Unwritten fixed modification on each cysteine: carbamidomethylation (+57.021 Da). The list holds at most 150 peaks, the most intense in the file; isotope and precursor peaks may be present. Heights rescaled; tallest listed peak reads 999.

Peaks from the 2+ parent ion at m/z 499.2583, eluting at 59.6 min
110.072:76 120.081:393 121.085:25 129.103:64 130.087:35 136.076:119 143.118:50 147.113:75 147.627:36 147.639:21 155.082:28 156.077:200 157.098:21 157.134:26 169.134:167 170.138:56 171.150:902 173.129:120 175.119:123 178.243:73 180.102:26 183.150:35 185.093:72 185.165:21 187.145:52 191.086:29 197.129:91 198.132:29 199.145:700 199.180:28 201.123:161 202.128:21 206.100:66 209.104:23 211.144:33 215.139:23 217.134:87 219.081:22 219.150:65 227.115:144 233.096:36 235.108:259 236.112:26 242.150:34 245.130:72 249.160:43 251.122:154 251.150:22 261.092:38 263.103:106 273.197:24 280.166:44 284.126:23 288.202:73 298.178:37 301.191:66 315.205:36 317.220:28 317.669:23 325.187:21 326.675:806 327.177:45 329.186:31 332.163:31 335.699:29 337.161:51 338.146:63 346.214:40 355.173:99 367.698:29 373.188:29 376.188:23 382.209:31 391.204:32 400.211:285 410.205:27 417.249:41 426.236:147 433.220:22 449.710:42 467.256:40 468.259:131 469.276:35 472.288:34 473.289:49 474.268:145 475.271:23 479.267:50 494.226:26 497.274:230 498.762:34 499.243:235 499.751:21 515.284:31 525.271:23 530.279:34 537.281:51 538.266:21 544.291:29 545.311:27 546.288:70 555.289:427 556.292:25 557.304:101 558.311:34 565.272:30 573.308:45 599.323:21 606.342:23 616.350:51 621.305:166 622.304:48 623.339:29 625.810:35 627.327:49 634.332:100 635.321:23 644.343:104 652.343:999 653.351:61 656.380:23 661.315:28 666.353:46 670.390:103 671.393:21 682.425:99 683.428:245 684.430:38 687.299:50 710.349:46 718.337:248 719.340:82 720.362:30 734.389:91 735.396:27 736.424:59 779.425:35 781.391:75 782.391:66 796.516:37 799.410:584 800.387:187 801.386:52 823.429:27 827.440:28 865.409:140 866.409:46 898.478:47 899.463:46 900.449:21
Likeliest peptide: M[Oxidation]ALSFDLGK (0.75)
Peak labels:
mz,ion
120.081,Imm-F
121.085,Imm-F 13C
129.103,y1-H2O
130.087,y1-NH3
147.113,y1
155.082,b2-CH4SO
191.086,a2
219.081,b2
317.220,y3
332.163,b3
467.256,precursor-CH4SO^2+
666.353,y6
779.425,y7
Probable second peptide in the scan: DFLM[Oxidation]GEIR/2 at m/z 498.75, with y1 175.119, b2 263.103, y2 288.202, b3 376.188, y3 417.249, y4 474.268, y5 621.305, y6 734.389

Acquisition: Sample organism: Moorella thermoacetica ATCC 39073. The peptides result from digestion with trypsin. Instrument: Orbitrap Fusion Lumos; fragmentation: HCD.